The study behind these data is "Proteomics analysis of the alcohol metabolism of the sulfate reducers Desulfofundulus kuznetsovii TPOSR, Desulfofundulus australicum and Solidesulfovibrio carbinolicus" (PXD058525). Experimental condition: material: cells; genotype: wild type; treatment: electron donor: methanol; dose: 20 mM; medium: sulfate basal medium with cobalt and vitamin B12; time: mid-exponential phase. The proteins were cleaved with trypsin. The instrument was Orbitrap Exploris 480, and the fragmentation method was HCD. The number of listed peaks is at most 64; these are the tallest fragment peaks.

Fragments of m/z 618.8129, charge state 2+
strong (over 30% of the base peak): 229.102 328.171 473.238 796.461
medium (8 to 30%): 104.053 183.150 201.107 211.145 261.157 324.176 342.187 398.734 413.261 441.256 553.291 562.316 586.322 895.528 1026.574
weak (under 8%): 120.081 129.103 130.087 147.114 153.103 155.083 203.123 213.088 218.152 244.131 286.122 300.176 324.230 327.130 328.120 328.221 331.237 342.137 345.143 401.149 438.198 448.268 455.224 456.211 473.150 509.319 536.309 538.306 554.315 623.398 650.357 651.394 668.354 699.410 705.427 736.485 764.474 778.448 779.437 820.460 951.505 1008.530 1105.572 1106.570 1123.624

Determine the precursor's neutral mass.
1235.611 Da. Working: subtract the proton mass 1.00728 from the m/z, then multiply by 2.

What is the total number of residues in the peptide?
Length: 12 residues.

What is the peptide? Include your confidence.
MPGMDGVAFLAK [confident, 99%]

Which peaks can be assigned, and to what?
imm. M (104.053) | imm. F (120.081) | y1-H2O (129.103) | y1-NH3 (130.087) | y1 (147.114) | a2 (201.107) | y2 (218.152) | b2 (229.102) | b3 (286.122) | y3 (331.237) | y11++ (553.291) | y7 (705.427) | y8 (820.460) | y9 (951.505) | y10 (1008.530) | y11 (1105.572) | y11 M+1 (1106.570)
Looks chimeric with: LPMVPLLPDNK (2+), giving b2 (211.145) | y2 (261.157) | b3 (342.187) | b4 (441.256) | y4 (473.238) | b5 (538.306) | y5 (586.322) | b6 (651.394) | y6 (699.410) | b7 (764.474) | y7 (796.461) | y8 (895.528) | y9 (1026.574) | y10 (1123.624)